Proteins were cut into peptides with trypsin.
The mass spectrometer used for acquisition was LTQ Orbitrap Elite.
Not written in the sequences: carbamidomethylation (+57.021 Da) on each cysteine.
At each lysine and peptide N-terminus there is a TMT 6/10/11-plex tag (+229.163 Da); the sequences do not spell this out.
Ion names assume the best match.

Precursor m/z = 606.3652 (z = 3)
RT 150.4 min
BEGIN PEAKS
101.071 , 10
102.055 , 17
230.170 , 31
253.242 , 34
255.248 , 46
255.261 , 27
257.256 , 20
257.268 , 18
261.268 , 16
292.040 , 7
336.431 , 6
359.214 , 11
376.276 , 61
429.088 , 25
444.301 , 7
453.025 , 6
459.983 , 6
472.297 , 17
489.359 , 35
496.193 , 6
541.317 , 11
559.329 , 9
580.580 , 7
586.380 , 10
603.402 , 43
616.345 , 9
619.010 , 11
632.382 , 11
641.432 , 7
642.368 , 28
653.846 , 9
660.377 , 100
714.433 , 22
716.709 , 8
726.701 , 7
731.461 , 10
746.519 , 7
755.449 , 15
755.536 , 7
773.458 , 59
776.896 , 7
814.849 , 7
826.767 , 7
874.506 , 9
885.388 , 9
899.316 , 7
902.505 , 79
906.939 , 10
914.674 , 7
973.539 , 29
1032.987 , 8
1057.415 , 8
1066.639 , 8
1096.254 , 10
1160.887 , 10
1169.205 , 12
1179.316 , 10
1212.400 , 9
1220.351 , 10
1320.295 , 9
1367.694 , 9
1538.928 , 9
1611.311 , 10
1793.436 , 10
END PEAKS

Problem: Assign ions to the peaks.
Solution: y1 at 376.276, y2 at 489.359, y3 at 603.402, y4 at 731.461, b1 at 359.214, b2 at 472.297, b3 at 559.329, b4 at 660.377, b5 at 773.458, b6 at 902.505, b7 at 973.539, y3-NH3 at 586.380, y4-NH3 at 714.433, b3-H2O at 541.317, b4-H2O at 642.368, b5-H2O at 755.449, a2 at 444.301, a4 at 632.382, a6 at 874.506, imm(Q) at 101.071, imm(E) at 102.055, intact tag at 230.170

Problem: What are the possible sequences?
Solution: ELSTLEALQNLK - 0.99

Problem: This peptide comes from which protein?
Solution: Acidic leucine-rich nuclear phosphoprotein 32 family member (A0A3Q2DMZ2), residues 156 to 167.

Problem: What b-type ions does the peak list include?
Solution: b1, b2, b3, b4, b5, b6 and b7.